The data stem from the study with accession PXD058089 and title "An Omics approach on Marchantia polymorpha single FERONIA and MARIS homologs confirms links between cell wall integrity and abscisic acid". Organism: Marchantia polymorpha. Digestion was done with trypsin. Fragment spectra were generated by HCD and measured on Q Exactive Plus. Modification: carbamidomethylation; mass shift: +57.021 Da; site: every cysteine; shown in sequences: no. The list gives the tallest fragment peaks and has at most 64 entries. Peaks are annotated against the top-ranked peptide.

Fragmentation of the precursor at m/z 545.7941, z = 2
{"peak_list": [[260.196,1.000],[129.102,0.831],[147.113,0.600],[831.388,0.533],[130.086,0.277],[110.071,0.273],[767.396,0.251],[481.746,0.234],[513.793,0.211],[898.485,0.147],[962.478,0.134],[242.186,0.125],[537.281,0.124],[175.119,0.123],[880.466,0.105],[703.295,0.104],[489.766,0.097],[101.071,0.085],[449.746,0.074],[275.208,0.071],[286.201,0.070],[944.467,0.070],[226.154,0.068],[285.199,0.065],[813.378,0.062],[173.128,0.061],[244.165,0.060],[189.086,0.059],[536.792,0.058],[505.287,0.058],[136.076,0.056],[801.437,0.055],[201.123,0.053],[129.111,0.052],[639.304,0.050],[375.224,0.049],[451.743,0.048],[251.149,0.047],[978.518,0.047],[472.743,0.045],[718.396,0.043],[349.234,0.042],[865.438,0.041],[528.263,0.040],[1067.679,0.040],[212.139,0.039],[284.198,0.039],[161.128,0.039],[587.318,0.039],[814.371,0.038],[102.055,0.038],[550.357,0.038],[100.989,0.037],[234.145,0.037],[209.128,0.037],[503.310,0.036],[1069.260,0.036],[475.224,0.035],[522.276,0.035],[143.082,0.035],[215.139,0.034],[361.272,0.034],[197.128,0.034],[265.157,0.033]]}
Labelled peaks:
m/z 147.113: y1+ +K
m/z 260.196: y2+ +L
m/z 375.224: y3+ +D
m/z 718.396: y6+ +TIE
m/z 865.438: y7+ +M[+15.9949]
m/z 962.478: y8+ +P
m/z 481.746: y8++
m/z 226.154: b2+ +KP
m/z 587.318: b5+ +M[+15.9949]TI
m/z 831.388: b7+ +ED
m/z 944.467: b8+ +L
m/z 472.743: b8++
m/z 129.102: y1-H2O+
m/z 130.086: y1-NH3+
m/z 242.186: y2-H2O+
m/z 801.437: y7-CH4SO+
m/z 898.485: y8-CH4SO+
m/z 449.746: y8-CH4SO++
m/z 209.128: b2-NH3+
m/z 767.396: b7-CH4SO+
m/z 813.378: b7-H2O+
m/z 814.371: b7-NH3+
m/z 513.793: precursor-CH4SO++
m/z 536.792: precursor-H2O++
m/z 537.281: precursor-NH3++
m/z 197.128: internal TI-H2O
m/z 215.139: internal TI
m/z 703.295: internal PM[+15.9949]TIED
m/z 102.055: immonium E
Best candidate: KPM[+15.9949]TIEDLK - confident, 99%
Mods: oxidation on M3
Theoretical neutral mass: 1089.5740 Da
Share of listed intensity explained: 72%
Backbone bonds with an ion: 7 of 8
Source protein: Enoyl reductase (ER) domain-containing protein (AXG93_3426s1230, A0A176VC57)
Protein positions: 68-76
Organism: Marchantia polymorpha
Residues the ladder does not order: T4-I5